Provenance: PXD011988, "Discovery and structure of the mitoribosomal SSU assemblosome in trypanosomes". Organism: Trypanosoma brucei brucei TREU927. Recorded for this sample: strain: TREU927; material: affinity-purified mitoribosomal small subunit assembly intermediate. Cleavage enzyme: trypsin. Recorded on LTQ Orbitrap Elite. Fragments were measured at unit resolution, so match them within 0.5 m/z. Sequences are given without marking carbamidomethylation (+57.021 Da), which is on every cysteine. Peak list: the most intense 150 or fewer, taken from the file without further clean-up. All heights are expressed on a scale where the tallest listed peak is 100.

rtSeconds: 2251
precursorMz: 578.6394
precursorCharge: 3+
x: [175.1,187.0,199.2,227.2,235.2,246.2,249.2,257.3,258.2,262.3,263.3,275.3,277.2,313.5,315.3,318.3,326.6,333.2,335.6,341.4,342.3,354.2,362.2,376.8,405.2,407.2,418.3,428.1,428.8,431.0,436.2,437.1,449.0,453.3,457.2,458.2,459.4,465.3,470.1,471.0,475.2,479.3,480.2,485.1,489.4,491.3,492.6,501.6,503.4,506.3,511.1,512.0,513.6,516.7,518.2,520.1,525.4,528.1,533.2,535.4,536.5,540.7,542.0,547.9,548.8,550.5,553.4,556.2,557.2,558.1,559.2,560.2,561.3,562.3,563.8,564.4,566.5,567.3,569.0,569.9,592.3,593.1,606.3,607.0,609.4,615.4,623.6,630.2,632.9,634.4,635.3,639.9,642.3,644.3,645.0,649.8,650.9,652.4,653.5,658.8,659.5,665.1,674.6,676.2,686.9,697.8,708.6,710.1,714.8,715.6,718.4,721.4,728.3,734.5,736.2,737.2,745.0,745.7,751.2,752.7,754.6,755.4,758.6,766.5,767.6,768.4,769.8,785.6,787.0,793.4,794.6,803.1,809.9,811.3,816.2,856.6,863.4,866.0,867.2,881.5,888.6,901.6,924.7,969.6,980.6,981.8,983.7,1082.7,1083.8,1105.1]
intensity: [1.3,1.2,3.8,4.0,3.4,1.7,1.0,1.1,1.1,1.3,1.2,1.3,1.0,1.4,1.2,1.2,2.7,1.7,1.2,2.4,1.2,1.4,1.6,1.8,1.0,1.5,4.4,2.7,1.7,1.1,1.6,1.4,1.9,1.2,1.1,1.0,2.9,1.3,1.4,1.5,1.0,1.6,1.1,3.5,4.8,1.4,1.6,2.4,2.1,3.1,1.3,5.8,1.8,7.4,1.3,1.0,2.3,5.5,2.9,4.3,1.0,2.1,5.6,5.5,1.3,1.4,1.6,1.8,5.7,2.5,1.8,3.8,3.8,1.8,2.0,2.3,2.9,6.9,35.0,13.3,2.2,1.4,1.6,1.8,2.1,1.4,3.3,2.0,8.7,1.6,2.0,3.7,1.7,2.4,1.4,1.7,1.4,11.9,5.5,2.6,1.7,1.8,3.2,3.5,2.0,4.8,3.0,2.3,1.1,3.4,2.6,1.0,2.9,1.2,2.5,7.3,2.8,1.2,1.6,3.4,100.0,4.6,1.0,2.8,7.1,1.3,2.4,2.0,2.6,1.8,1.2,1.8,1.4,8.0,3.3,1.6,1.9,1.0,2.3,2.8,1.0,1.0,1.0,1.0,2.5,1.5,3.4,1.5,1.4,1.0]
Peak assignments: b2+ at 227.2; b3+ at 341.4; y4+ at 418.3; y5+ at 489.4; b9++ at 542.0; y11++ at 632.9; y6+ at 652.4; y6+ iso1 at 653.5; y13++ at 754.6; y14++ at 811.3; b8+ at 983.7
Best match: LLNELRDEVYAGDVK (firm)
Chemical formula: C76H124N20O26; Theoretical neutral mass: 1732.8996 Da; Share of listed intensity explained: 31%; Cleavages seen: 8 of 14; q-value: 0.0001; Protein match: Uncharacterized protein (Tb07.22O10.540, Q57XM5); Order taken from the database: L5-E8, G12-K15